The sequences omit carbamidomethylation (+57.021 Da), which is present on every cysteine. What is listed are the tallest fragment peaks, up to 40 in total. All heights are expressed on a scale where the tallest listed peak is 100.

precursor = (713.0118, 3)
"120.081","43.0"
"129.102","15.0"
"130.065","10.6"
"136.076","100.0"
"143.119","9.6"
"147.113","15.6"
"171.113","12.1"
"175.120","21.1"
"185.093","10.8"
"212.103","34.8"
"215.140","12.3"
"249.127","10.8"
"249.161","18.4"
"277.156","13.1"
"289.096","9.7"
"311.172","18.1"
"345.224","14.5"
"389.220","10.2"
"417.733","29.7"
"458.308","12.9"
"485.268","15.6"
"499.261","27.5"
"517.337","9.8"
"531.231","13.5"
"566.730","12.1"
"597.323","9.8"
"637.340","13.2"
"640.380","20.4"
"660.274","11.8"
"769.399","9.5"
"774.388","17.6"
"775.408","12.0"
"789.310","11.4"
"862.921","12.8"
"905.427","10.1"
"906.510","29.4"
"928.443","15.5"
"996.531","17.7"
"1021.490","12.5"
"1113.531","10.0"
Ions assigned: none made
Best hit: none found
Neutral mass: 2136.014 Da

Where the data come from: Digestion enzyme: trypsin. Spectra from Q Exactive HF.